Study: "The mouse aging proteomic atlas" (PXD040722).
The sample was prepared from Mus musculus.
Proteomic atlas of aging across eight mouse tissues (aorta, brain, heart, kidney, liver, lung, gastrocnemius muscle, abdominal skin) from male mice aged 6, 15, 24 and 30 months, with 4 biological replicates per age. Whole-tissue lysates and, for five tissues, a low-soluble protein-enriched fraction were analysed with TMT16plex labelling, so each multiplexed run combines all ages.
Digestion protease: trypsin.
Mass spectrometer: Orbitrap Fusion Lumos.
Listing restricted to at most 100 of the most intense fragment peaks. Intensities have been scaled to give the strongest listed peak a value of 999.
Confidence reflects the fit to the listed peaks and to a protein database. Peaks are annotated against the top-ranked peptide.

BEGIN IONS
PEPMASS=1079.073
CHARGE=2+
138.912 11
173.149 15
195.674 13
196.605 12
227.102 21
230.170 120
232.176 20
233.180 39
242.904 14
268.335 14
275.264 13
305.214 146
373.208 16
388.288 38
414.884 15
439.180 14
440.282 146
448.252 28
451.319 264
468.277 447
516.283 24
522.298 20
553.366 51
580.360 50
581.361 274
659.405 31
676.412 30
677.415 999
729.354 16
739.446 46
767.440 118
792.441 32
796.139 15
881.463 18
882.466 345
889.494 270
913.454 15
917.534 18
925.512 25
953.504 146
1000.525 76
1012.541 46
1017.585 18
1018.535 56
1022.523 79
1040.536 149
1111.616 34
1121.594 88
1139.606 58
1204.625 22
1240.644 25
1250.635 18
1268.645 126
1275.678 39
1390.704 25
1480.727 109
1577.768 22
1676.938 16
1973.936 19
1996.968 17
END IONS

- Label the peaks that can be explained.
  y1 +K(tmtpro) (451.32) | y2 +E (580.36) | y3 +P (677.42) | y4 +D (792.44) | y5 +P (889.49) | y6 +E (1018.54) | y8 +SV (1204.63) | y9 +A (1275.68) | y10 +D (1390.70) | b1 +(tmtpro)-Y (468.28) | b2 +L (581.36) | b3 +W (767.44) | b4 +D (882.47) | b5 +A (953.50) | b6 +S (1040.54) | b7 +V (1139.61) | b8 +E (1268.65) | b10 +PD (1480.73) | b11 +P (1577.77) | y3-H2O (659.41) | y6-H2O (1000.53) | b6-H2O (1022.52) | b7-H2O (1121.59) | b8-H2O (1250.64) | a1 (440.28) | a2 (553.37) | a3 (739.45) | a5 (925.51) | a6 (1012.54) | a7 (1111.62) | a8 (1240.64) | int EP (227.10) | int EPDP (439.18) | cleaved tag (305.21)

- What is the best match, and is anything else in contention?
  1. (tmtpro)-YLWDASVEPDPEK(tmtpro) (confidence 0.99)